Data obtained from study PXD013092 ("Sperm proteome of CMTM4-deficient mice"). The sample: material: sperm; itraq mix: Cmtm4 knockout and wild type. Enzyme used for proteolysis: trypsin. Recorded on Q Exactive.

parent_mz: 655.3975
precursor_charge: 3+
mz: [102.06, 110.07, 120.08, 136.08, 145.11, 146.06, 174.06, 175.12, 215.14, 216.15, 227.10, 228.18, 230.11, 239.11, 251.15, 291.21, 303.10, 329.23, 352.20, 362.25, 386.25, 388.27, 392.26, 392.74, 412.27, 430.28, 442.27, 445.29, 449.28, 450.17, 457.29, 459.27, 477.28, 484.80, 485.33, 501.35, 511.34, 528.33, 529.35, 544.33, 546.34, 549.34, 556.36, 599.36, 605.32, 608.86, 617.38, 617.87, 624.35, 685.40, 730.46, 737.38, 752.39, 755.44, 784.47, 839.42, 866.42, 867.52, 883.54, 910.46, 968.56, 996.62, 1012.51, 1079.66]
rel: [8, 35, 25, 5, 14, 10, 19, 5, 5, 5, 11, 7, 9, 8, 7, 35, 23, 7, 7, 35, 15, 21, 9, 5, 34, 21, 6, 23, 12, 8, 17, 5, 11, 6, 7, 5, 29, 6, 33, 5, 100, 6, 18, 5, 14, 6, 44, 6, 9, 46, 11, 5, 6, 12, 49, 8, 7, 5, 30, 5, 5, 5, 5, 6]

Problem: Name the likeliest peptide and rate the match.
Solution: [+144.1021]-LQAVEVVITHLAPGTK[+144.1021] [confident, 99%]

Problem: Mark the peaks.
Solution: 102.06 E immonium, 110.07 H immonium, 145.11 intact tag, 215.14 int IT, 239.11 int TH, 251.15 int HL, 291.21 y1, 352.20 int ITH, 386.25 b2, 392.26 y2, 449.28 y3, 457.29 b3, 528.33 y4-H2O, 546.34 y4, 556.36 b4, 599.36 y5-H2O, 608.86 b10-H2O^2+, 617.38 y5, 617.87 b10^2+, 685.40 b5, 730.46 y6, 784.47 b6, 867.52 y7, 883.54 b7, 968.56 y8, 996.62 b8, 1079.66 b9-H2O

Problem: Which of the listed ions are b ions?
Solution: b2, b3, b4, b5, b6, b7, b8 and b10.

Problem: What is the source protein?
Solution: Calcium-regulated heat stable protein 1 (Carhsp1, Q9CR86), residues 122 to 137.

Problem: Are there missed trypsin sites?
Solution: There are none.